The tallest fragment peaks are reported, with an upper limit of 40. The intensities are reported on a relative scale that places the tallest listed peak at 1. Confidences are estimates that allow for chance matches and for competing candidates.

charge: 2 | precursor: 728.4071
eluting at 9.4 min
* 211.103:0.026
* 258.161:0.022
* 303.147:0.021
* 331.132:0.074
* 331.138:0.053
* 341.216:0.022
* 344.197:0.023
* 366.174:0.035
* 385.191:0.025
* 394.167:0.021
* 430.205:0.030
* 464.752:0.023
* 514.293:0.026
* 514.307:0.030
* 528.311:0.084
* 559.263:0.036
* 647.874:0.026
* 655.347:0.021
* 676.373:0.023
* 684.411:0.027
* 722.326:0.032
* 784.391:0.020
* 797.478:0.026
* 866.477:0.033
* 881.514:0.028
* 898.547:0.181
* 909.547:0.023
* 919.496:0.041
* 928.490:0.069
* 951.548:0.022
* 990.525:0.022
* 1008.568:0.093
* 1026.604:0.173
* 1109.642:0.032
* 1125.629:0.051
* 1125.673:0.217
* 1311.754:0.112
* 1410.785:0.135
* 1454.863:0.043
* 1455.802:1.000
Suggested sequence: [Carbamidomethyl]-SWVQTLRPVNAK
Conf.: 80%
Other possibilities: none in contention
What each peak is:
m/z 528.311: y5
m/z 684.411: y6
m/z 898.547: y8
m/z 1026.604: y9
m/z 1125.673: y10
m/z 1311.754: y11
m/z 331.138: b2
m/z 430.205: b3
m/z 928.490: b7
m/z 464.752: b7++
m/z 655.347: b11++
m/z 881.514: y8-NH3
m/z 647.874: y11-NH3++
m/z 303.147: a2
m/z 1455.802: precursor

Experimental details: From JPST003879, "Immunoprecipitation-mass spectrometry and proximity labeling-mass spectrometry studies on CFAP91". The sample originates from Mus musculus. Sample details: method: nanoLC-MS/MS, timsTOF Pro. The proteins were cleaved with trypsin.